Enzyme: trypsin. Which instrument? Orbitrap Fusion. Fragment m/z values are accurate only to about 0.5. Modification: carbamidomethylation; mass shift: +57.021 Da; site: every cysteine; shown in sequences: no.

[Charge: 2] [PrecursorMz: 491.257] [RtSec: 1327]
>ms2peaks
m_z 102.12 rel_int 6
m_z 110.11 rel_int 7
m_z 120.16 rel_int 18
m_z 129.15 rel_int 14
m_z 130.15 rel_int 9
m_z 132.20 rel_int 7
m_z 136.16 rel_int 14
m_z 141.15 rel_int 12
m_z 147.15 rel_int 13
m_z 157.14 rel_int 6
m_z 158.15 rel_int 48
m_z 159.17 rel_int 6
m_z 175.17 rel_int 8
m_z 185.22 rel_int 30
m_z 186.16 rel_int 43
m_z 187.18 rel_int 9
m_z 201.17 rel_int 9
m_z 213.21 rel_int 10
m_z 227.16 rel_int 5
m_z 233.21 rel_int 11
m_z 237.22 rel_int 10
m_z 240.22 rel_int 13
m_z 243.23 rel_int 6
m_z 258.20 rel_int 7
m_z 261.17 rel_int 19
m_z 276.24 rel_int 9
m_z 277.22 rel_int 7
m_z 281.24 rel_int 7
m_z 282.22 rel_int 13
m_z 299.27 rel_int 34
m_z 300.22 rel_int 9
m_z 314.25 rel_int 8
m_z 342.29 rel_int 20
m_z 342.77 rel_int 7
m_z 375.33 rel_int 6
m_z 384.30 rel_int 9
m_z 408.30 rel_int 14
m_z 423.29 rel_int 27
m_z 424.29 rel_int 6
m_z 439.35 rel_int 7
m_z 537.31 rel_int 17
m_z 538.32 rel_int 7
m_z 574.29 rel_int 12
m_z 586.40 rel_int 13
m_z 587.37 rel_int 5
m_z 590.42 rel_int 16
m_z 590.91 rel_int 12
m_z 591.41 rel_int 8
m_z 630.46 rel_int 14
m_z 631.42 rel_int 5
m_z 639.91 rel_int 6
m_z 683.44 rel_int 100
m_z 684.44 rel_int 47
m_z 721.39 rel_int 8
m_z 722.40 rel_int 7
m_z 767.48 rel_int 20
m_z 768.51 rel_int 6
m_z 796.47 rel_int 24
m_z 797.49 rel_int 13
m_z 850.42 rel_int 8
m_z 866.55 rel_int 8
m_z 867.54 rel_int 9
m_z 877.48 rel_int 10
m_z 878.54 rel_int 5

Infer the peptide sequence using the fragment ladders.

The precursor ion at m/z 491.257 carries charge 2+, so its neutral mass is 980.499 Da.

y ions in order from the C-terminus, measured from water plus a proton (19.018):
y1 147.15: +128.13 = K/Q
y2 276.24: +129.09 = E
y3 423.29: +147.05 = F
y4 586.40: +163.11 = Y
y5 683.44: +97.04 = P
y6 796.47: +113.03 = L/I
y7 867.54: +71.07 = A
From the last y ion up to MH+: 113.97 = N

b fragments, read from the N-terminus, starting with one proton (1.007):
b2 186.16: +185.15 = a gap, perhaps A + N, or G + K/Q
b3 299.27: +113.11 = L/I

Assigned peptide NALPYFEK, theoretical mass 980.497 Da. Telling L from I or K from Q takes more than these masses.

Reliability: 0.99
Assignments: 683.44 = y5 | 158.15 = a2 | 684.44 = y5 isotope | 186.16 = b2 | 299.27 = b3 | 423.29 = y3 | 796.47 = y6 | 342.29 = y5^2+ | 120.16 = immonium F | 136.16 = immonium Y | 129.15 = y1-H2O | 282.22 = b3-NH3 | 586.40 = y4 | 797.49 = y6 isotope | 147.15 = y1 | 276.24 = y2 | 867.54 = y7 | 281.24 = b3-H2O | 258.20 = y2-H2O | 424.29 = y3 isotope | 587.37 = y4 isotope